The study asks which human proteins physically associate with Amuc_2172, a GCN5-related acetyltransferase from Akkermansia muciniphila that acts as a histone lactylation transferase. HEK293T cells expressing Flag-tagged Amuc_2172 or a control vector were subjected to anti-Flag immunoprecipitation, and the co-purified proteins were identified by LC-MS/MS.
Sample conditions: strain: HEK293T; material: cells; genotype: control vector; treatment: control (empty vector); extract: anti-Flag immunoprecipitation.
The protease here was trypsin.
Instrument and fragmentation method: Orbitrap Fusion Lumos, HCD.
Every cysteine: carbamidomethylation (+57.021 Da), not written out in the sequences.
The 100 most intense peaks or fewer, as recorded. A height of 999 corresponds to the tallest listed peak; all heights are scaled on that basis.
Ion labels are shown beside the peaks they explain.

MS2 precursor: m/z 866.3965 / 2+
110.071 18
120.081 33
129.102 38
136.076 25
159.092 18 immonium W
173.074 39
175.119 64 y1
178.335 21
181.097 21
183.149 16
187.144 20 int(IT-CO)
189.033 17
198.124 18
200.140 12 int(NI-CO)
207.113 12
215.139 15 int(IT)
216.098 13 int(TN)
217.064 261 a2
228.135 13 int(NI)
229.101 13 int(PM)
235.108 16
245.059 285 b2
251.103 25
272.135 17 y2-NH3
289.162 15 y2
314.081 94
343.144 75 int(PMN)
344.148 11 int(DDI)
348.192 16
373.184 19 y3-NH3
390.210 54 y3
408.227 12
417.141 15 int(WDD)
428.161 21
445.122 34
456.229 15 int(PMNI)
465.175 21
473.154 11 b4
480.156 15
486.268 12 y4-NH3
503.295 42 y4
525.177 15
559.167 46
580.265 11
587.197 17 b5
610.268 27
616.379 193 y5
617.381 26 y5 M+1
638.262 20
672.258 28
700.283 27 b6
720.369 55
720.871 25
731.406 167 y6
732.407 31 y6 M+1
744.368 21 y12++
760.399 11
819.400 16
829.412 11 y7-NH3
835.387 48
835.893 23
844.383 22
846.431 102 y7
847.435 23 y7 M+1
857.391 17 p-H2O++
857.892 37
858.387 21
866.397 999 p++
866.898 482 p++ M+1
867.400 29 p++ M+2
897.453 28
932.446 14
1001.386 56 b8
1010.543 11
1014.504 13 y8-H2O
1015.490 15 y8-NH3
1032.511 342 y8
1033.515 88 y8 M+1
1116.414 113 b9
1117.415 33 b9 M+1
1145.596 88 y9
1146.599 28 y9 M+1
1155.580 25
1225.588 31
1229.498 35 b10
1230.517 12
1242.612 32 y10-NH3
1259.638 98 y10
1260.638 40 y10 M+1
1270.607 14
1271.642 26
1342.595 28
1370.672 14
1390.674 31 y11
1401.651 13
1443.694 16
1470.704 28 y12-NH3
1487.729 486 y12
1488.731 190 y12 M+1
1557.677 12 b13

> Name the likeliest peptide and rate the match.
{"M[+15.9949]D[-18.0106]PMNIWDDIITNR": 0.90}

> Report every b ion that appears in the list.
b2, b4, b5, b6, b8, b9, b10 and b13.

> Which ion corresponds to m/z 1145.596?
For m/z 1145.596, the assignment is y9: the last 9 residues (IWDDIITNR), charge 1+.

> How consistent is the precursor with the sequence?
Taking 866.3951 as the calculated m/z, the error equals +1.6 ppm.

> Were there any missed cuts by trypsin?
No missed sites.